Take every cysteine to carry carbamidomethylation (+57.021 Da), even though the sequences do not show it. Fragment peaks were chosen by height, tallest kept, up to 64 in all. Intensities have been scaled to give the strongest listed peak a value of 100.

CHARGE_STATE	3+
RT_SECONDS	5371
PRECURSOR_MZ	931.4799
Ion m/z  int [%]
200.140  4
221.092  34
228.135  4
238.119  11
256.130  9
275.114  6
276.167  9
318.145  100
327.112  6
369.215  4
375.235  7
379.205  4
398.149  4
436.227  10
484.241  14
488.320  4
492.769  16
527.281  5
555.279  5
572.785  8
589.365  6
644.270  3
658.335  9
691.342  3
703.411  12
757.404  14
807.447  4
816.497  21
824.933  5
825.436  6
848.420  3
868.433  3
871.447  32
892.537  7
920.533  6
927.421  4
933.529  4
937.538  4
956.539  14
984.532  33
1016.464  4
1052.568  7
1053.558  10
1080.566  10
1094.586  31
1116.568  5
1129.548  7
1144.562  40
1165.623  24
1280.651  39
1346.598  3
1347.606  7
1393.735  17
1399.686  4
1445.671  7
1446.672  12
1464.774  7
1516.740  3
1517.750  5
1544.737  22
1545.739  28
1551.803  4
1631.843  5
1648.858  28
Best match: RPVM(ox)SAVNICPSALDAYDLNTLVTR [90%]
Modified residues: oxidation on M4; Elemental formula: C119H198N34O39S2; Theoretical neutral mass: 2791.3997 Da; Explained intensity: 62%; Bonds covered: 17 of 24; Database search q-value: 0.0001; Protein match: EGF-like domain-containing protein (CHLRE_15g635950v5, A0A2K3CWF9); Species: Chlamydomonas reinhardtii
Peaks accounted for: 1144.562 (b10); 1280.651 (y11); 984.532 (b9); 871.447 (b8); 1094.586 (y9); 1648.858 (y15); 1165.623 (y10); 816.497 (y7); 1393.735 (y12); 492.769 (b9++); 956.539 (a9); 757.404 (b7); 484.241 (int. PSALD); 703.411 (y6); 238.119 (int. PSA-H2O); 436.227 (b8++); 1080.566 (b10-CH4SO); 256.130 (int. PSA); 276.167 (y2); 658.335 (b6); 572.785 (b10++); 375.235 (y3); 1464.774 (y13); 920.533 (b9-CH4SO); 825.436 (y15++ isotope); 589.365 (y5); 1631.843 (y15-NH3); 1116.568 (a10); 824.933 (y15++); 555.279 (int. PSALDA); 228.135 (int. NI); 200.140 (int. NI-CO); 1551.803 (y14); 488.320 (y4); 807.447 (b8-CH4SO); 1399.686 (b13); 379.205 (b7++); 369.215 (int. PSAL); 691.342 (b13-H2O++)

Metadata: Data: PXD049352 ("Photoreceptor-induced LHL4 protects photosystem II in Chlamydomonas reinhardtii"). The sample was taken from Chlamydomonas reinhardtii. The study examines how the LHC-like protein LHL4, induced by UV-B and blue light photoreceptor signalling in Chlamydomonas reinhardtii, protects photosystem II under light stress. Crosslinking mass spectrometry was applied to LHL4-containing blue native gel bands from thylakoids to map its interaction with monomeric photosystem II core complexes. Proteins were proteolysed with trypsin. Mass spectrometer: Orbitrap Exploris 480.